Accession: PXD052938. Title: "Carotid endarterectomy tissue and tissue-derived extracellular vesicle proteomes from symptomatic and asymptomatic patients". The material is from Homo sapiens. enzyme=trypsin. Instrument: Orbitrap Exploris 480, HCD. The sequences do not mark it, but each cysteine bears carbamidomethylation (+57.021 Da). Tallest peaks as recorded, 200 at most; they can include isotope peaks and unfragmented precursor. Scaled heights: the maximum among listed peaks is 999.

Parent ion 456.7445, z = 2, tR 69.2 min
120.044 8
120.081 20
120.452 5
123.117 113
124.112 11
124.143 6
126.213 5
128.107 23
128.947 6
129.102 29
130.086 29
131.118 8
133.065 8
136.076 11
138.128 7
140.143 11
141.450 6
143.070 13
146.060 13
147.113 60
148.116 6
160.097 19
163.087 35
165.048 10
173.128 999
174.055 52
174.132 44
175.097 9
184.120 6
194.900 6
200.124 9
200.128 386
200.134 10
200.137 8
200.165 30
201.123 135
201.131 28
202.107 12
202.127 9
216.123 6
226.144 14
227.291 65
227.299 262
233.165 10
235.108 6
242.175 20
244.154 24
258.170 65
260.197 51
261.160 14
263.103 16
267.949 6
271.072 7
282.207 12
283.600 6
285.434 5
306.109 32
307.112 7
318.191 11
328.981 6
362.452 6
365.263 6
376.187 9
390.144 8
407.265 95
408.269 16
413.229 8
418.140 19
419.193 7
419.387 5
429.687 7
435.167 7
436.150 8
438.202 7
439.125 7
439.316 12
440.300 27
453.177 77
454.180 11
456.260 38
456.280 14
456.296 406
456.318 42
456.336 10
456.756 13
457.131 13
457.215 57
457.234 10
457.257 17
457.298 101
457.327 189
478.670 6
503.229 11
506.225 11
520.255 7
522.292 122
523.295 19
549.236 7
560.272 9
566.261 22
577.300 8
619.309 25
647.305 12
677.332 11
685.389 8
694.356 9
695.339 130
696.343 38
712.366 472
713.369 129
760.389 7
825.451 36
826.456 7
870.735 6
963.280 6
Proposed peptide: SLW[+3.9949]DFLK - 0.90
Modifications: oxidation to kynurenine on W3; Theoretical neutral mass: 911.4753 Da; Explained intensity: 51%; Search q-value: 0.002; Protein: Apolipoprotein B-100 (APOB, P04114); Residues: 3683-3689; Residues the ladder does not order: none
Peak identities: 120.081 = imm. F, 129.102 = y1-H2O+, 130.086 = y1-NH3+, 147.113 = y1+, 148.116 = y1+ 13C, 173.128 = a2+, 174.132 = a2+ 13C, 201.123 = b2+, 202.127 = b2+ 13C, 233.165 = FL-CO internal, 235.108 = DF-CO internal, 260.197 = y2+, 261.160 = FL internal, 263.103 = DF internal, 306.109 = W[+3.9949]D internal, 307.112 = W[+3.9949]D internal 13C, 376.187 = DFL internal, 407.265 = y3+, 408.269 = y3+ 13C, 413.229 = y6++, 419.193 = LW[+3.9949]D internal, 453.177 = W[+3.9949]DF internal, 454.180 = W[+3.9949]DF internal 13C, 506.225 = b4+, 522.292 = y4+, 523.295 = y4+ 13C, 566.261 = LW[+3.9949]DF internal, 694.356 = y5-H2O+, 695.339 = y5-NH3+, 696.343 = y5-NH3+ 13C, 712.366 = y5+, 713.369 = y5+ 13C, 825.451 = y6+, 826.456 = y6+ 13C